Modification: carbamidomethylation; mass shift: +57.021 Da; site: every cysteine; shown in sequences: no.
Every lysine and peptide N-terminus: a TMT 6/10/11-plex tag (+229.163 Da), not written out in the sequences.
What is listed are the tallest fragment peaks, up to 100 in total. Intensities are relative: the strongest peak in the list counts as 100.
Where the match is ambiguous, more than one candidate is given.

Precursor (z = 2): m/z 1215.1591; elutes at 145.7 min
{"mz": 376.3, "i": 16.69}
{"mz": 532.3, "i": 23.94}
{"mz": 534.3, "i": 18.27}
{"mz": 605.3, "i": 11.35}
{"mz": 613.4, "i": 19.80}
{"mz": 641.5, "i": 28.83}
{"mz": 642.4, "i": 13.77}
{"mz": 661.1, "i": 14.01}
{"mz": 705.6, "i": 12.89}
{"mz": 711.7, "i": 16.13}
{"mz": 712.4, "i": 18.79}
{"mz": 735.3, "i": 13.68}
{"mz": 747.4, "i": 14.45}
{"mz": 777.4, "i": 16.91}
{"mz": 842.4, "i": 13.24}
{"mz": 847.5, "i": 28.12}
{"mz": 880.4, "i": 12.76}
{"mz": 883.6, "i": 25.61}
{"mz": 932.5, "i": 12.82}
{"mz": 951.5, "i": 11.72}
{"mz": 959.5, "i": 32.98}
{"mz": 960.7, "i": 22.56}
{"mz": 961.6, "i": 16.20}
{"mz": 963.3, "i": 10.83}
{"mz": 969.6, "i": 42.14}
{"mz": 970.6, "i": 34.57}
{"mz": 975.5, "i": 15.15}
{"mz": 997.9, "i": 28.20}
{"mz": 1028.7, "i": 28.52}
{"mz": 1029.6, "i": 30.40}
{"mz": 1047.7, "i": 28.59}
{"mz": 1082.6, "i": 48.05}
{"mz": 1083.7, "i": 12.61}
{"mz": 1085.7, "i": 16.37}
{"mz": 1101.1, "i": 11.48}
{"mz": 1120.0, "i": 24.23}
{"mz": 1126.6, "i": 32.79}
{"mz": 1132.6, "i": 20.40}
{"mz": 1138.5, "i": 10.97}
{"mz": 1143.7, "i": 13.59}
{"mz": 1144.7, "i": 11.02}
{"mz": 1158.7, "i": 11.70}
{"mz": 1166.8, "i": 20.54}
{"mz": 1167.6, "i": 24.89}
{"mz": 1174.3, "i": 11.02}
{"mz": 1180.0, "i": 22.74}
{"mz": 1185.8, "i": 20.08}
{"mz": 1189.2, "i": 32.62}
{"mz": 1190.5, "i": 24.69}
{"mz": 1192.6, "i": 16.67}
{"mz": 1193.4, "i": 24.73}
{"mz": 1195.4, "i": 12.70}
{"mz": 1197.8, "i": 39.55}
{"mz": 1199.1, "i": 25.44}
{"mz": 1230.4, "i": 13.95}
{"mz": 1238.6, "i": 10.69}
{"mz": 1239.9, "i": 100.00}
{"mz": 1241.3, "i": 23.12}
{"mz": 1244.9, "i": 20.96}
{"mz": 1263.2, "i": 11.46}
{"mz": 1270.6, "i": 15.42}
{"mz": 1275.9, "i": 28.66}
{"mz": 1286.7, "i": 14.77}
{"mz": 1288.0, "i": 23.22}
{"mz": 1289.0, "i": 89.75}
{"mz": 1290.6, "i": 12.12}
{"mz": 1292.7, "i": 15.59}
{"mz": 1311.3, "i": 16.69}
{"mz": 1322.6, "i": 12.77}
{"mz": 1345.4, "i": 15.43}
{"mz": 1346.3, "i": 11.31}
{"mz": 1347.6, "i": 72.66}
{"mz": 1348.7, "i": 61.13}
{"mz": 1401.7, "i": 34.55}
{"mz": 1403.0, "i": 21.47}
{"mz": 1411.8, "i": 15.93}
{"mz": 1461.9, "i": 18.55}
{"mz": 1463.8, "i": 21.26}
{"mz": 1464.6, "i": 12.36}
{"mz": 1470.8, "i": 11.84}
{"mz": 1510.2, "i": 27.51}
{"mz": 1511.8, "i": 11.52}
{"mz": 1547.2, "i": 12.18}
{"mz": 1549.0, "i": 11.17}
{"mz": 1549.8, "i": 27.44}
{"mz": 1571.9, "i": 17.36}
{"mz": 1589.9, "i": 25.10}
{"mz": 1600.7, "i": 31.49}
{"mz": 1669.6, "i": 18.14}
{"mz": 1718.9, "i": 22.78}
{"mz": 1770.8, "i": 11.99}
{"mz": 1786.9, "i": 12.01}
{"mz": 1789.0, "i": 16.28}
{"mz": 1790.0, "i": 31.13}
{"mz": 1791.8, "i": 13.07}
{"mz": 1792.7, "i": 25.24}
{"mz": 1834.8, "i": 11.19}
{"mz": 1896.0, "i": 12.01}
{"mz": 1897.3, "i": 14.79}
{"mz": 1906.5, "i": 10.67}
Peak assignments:
- 376.3: y1
- 534.3: y3
- 605.3: y4
- 613.4: a4
- 641.5: b4
- 642.4: b4 isotope
- 712.4: b5
- 951.5: b7-H2O or y15^2+
- 969.6: b7
- 1028.7: y7
- 1082.6: b8
- 1083.7: b8 isotope
- 1126.6: y8-NH3
- 1143.7: y8
- 1144.7: y8 isotope
- 1286.7: b10
- 1290.6: y9
- 1347.6: y10
- 1348.7: y10 isotope
- 1401.7: b11
- 1549.0: b12
- 1789.0: y14
- 1896.0: b15
Proposed sequence: GQLLAEQLGFDFFEASAK
Chance of being right: 99%
Mods: only the fixed ones
Molecular formula: C107[13C]8H175N23[15N]2O32
Precursor mass error: -0.3 ppm
Bonds covered: 11 of 17
Protein: Ras-related protein Rab-3B (RAB3B, P20337)
Residues: 150-167
Order taken from the database: G1-L4, E6-Q7, F13-E14, S16-A17

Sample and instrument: The sample was prepared from Homo sapiens. On-bead tryptic digestion of proximity-labeled proteins, TMT 11-plex labeling, high-pH reversed-phase fractionation into eight fractions; nanoLC C18 50 cm, Orbitrap Fusion with multinotch SPS-MS3 quantitation. enzyme=trypsin. Spectra were recorded on Orbitrap Fusion using CID fragmentation. MS2 resolution: low (0.5 m/z tolerance).